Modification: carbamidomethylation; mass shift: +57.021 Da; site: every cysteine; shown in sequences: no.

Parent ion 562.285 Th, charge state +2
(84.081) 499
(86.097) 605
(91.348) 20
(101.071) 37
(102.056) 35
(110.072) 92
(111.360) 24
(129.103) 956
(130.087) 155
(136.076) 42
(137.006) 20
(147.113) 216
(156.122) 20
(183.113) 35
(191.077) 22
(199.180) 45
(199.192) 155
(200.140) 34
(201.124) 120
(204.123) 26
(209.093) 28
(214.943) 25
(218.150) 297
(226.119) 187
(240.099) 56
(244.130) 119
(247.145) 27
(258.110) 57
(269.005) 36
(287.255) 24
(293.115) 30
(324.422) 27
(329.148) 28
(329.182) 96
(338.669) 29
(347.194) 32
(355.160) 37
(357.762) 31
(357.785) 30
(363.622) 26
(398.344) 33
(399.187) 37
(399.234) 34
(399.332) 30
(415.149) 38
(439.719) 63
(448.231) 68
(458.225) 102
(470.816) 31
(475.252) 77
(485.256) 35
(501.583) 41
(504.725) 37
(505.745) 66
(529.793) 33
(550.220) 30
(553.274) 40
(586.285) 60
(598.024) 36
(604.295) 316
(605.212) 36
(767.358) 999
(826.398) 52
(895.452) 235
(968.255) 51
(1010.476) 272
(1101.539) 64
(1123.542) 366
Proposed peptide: LDKYEQEAK
Probability: 0.99
Modifications: none
Molecular formula: C49H78N12O18
Calculated mass: 1122.5557 Da
Explained intensity: 75%
Backbone bonds with an ion: 8 of 8
Protein match: Fused response regulator of ato opeon, in two-component system with AtoS: response regulator sigma54 interaction protein (atoC, A0A0B7GZQ0)
Order not shown by the fragments: none
Identified fragments: 767.358 (y6), 129.103 (y1-H2O), 86.097 (imm L/I), 84.081 (imm K-NH3), 604.295 (y5), 218.150 (y2), 1010.476 (y8), 895.452 (y7), 147.113 (y1), 130.087 (y1-NH3), 201.124 (a2), 244.130 (int DK), 458.225 (y4-NH3), 329.182 (y3-H2O), 475.252 (y4), 448.231 (y7++), 505.745 (y8++), 439.719 (y7-NH3++), 586.285 (y5-H2O), 258.110 (int EQ), 240.099 (int EQ-H2O), 136.076 (imm Y), 553.274 (precursor-H2O++), 101.071 (imm Q), 102.056 (imm E), 200.140 (y2-H2O), 347.194 (y3), 293.115 (int YE), 329.148 (int QEA)

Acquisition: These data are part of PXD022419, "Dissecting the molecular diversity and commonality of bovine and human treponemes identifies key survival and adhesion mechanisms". The sample: organism: Treponema phagedenis; material: cell pellet. The peptides come from proteins digested with trypsin. The spectra were recorded on Q Exactive.